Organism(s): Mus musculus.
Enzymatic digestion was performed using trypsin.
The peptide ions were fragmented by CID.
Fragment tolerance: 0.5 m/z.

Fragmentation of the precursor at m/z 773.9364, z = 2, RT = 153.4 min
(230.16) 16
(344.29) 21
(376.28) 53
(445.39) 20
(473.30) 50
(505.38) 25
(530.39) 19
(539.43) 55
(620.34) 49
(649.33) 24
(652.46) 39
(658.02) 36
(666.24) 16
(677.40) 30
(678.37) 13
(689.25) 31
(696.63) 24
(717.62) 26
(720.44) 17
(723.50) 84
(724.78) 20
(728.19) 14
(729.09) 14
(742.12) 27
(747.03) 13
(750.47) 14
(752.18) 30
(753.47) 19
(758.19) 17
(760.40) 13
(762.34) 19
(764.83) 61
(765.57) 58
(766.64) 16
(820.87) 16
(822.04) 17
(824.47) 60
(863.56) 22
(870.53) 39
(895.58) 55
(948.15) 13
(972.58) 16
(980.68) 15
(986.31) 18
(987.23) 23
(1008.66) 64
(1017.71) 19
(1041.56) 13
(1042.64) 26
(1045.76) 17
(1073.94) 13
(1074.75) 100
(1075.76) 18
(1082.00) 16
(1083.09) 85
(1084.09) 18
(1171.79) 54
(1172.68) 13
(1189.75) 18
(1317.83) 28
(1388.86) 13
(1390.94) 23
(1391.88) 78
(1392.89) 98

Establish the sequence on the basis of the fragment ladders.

Charge 2+ and m/z 773.9364 put the neutral mass of the precursor at 1545.858 Da.

y series, C-terminal residue first, counted from water plus a proton (19.018):
y1 376.28: +357.26 = K(+229.16)
y2 539.43: +163.15 = Y
y3 652.46: +113.03 = L/I
y4 723.50: +71.04 = A
y5 870.53: +147.03 = F
y6 1017.71: +147.18 = F
y7 1074.75: +57.04 = G
From: last y ion; to: whole peptide (MH+); difference: 472.12 = a gap that could be D + Q, or E + N, or G + W, or R + S, after taking off the terminal +229.16

Start at 1.007 (a proton) and follow the b series from the N-terminus:
b1 344.29: +343.28 = N with the terminal +229.16
b2 473.30: +129.01 = E
b3 530.39: +57.09 = G
b4 677.40: +147.01 = F
b5 824.47: +147.07 = F
b6 895.58: +71.11 = A
b7 1008.66: +113.08 = L/I
b8 1171.79: +163.13 = Y
From the last b ion to the whole peptide (MH+, less water): 357.06 = K(+229.16)

It matches (tmt)-NEGFFALYK(tmt), which is 1545.860 Da by calculation. The mass differences alone cannot distinguish L from I.

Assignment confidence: 0.99
Peak assignments:
y7	1074.75
y4	723.50
b7	1008.66
p-H2O++	764.83
b5	824.47
y2	539.43
b6	895.58
b8	1171.79
y1	376.28
b2	473.30
y5	870.53
y3	652.46
b4	677.40
b1	344.29
a2	445.39
y6	1017.71
b3	530.39
y7 isotope	1075.76
b8 isotope	1172.68
b4 isotope	678.37